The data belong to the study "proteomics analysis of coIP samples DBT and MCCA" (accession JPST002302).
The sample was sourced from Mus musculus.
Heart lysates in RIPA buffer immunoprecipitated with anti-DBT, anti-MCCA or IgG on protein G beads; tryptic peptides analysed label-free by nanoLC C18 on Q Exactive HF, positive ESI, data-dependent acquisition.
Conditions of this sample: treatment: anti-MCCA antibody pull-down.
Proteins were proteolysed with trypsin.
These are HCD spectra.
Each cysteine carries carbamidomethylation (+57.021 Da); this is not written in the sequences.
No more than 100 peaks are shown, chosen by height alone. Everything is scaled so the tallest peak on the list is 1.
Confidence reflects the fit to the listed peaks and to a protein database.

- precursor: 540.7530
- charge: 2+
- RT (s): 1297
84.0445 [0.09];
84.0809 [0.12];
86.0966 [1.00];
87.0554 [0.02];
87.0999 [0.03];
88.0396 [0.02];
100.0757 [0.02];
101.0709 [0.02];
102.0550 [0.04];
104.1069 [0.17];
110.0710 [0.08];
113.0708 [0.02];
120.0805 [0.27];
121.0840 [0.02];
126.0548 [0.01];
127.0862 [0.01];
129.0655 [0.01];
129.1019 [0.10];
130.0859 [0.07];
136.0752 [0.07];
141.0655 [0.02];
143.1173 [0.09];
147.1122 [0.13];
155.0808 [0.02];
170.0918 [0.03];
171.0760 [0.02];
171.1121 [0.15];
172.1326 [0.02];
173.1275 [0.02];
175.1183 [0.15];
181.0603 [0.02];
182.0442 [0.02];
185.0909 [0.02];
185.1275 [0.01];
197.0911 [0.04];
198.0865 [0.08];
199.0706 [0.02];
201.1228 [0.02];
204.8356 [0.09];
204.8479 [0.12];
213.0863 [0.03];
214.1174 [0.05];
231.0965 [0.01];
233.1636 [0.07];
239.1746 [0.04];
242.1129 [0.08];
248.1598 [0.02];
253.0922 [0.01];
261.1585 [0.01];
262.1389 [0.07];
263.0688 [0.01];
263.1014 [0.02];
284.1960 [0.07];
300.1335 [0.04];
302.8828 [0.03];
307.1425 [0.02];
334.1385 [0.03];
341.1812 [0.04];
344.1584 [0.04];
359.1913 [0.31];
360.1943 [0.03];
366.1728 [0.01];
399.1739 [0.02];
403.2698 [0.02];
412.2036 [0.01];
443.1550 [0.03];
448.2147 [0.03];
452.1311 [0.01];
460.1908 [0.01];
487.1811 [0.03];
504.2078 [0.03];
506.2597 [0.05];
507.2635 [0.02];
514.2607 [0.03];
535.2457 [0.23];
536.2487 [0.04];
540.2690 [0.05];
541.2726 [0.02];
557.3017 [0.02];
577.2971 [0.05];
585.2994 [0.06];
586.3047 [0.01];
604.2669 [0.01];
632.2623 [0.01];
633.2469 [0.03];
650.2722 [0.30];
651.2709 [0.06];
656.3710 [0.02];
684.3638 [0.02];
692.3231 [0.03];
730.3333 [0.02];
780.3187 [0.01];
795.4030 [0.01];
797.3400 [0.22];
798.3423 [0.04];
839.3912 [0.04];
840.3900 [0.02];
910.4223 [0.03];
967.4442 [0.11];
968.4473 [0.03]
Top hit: (+26)-TNFDAFPDK - fairly confident, 85%
PTMs: an acetaldehyde adduct on the N-terminus
Precursor mass error: -0.9 ppm
Matched intensity: 27%
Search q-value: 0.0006
Observed mass: 1079.491 Da
Order not shown by the fragments: T1-N2
Identified fragments:
ion	m/z
y1+	147.1122
y2+	262.1389
y3+	359.1913
y4+	506.2597
y5+	577.2971
y6+	692.3231
y7+	839.3912
b2+	242.1129
b4+	504.2078
y1-H2O+	129.1019
y1-NH3+	130.0859
y3-H2O+	341.1812
b4-NH3+	487.1811
a1+	100.0757
a2+	214.1174
int FDA	334.1385
imm K-NH3	84.0809
imm N	87.0554
imm D	88.0396
imm F	120.0805
imm F isotope	121.0840
y3+ isotope	360.1943
y4+ isotope	507.2635
y7+ isotope	840.3900